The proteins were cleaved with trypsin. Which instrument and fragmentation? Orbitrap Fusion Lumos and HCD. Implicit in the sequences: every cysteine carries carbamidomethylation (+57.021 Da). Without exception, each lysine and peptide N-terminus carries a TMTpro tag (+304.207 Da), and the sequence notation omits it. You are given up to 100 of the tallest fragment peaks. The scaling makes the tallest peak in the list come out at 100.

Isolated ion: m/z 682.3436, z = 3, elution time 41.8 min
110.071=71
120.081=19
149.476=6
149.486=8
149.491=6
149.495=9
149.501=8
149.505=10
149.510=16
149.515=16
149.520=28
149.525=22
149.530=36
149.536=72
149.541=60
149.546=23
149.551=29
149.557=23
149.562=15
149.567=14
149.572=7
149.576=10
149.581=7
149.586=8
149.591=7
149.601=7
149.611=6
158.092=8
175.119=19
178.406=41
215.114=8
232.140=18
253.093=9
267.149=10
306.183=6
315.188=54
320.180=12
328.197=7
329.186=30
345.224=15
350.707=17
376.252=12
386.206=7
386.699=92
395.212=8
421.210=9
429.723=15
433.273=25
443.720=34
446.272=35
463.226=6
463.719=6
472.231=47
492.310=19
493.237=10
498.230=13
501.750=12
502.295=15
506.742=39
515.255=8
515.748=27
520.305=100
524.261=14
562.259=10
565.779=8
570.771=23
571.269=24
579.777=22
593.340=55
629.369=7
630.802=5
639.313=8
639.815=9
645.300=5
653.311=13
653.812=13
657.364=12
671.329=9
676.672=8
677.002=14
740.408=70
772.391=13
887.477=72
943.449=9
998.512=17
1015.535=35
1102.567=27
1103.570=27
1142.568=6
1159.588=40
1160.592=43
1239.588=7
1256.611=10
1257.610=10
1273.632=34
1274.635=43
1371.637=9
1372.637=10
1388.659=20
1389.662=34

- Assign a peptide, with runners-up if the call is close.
  AGSHDNGSQFFFTLGR
Probability correct: 99%
Alternative assignments: -

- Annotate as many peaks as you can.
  {"b3": 520.31, "b5++": 386.70, "y7": 887.48, "imm(H)": 110.07, "y6": 740.41, "y5": 593.34, "b7++": 472.23, "y11 iso1": 1274.64, "y10 iso1": 1160.59, "y10": 1159.59, "b8-H2O++": 506.74, "y4": 446.27, "y8": 1015.54, "y11": 1273.63, "b6++": 443.72, "b4++": 329.19, "y9 iso1": 1103.57, "b8++": 515.75, "y9": 1102.57, "b2": 433.27, "b9-NH3++": 571.27, "b9-H2O++": 570.77, "b9++": 579.78, "y12": 1388.66, "y1": 175.12, "a3": 492.31, "imm(F)": 120.08, "y2": 232.14, "y8-NH3": 998.51, "b3-H2O": 502.30, "y3": 345.22, "parent-NH3+++ iso1": 677.00, "b5": 772.39, "b10++ iso1": 653.81, "b10++": 653.31, "b1": 376.25, "b4": 657.36, "b4-H2O++": 320.18, "y11-NH3 iso1": 1257.61, "y12-NH3 iso1": 1372.64, "y11-NH3": 1256.61, "int HD": 253.09, "b7": 943.45, "y12-NH3": 1371.64, "y1-NH3": 158.09, "y2-NH3": 215.11, "parent-NH3+++": 676.67, "y3-NH3": 328.20, "a4": 629.37, "b7-H2O++": 463.23, "y10-NH3": 1142.57, "b7-NH3++": 463.72}

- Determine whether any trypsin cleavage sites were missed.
  The peptide contains none.

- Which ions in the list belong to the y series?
  y1, y2, y3, y4, y5, y6, y7, y8, y9, y10, y11 and y12.

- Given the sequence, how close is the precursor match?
  The mass error is +0.1 ppm, as the calculated m/z is 682.3435.